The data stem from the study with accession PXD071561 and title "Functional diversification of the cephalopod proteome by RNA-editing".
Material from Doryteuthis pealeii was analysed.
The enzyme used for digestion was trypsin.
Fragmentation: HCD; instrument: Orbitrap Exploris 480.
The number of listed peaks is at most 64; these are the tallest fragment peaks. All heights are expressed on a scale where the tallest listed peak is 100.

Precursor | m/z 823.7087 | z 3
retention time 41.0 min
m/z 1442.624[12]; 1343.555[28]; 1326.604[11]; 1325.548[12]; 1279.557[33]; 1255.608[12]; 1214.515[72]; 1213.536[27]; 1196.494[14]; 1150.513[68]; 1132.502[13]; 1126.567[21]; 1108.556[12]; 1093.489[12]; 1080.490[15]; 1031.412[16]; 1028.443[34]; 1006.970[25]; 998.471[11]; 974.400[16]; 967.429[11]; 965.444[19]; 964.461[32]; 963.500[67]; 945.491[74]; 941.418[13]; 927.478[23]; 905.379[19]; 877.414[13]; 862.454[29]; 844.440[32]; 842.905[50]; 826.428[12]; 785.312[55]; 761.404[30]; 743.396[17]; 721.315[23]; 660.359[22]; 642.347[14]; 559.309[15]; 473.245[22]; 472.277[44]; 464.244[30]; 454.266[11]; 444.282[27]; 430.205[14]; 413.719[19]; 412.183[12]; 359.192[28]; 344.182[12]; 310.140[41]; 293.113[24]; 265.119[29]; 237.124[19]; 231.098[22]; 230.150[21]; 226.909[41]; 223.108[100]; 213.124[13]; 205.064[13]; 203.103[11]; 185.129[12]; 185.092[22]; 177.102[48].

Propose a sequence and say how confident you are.
- KTEISTTTTYEGESRPSSGM(ox)SGF | almost certain, 98%

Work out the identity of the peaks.
223.108 [y2], 310.140 [y3], 785.312 [y8], 941.418 [y9], 1028.443 [y10], 1214.515 [y12], 1343.555 [y13], 905.379 [y17(2+)], 230.150 [b2], 359.192 [b3], 472.277 [b4], 559.309 [b5], 660.359 [b6], 761.404 [b7], 862.454 [b8], 963.500 [b9], 1126.567 [b10], 1255.608 [b11], 842.905 [b15(2+)], 1006.970 [b19(2+)], 1080.490 [b20(2+)], 721.315 [y8-CH4SO], 877.414 [y9-CH4SO], 1093.489 [y11-CH4SO], 1150.513 [y12-CH4SO], 1196.494 [y12-H2O], 1279.557 [y13-CH4SO], 1325.548 [y13-H2O], 1442.624 [y14-CH4SO], 213.124 [b2-NH3], 454.266 [b4-H2O], 642.347 [b6-H2O], 743.396 [b7-H2O], 844.440 [b8-H2O], 945.491 [b9-H2O], 473.245 [b9-H2O(2+)], 1108.556 [b10-H2O], 998.471 [b19-NH3(2+)], 444.282 [a4], 185.092 [int. PS], 203.103 [int. TT], 205.064 [int. GM(ox)], 231.098 [int. TE], 237.124 [int. TY-CO], 265.119 [int. TY], 293.113 [int. YE], 344.182 [int. TEI], 430.205 [int. GESR]

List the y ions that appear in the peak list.
y2, y3, y8, y9, y10, y12, y13 and y17.

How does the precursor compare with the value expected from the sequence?
Compared with the calculated m/z (823.7077), the error amounts to +1.2 ppm.

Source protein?
60 kDa neurofilament protein (Q01240), residues 7 to 29 (shared; other genes: 2).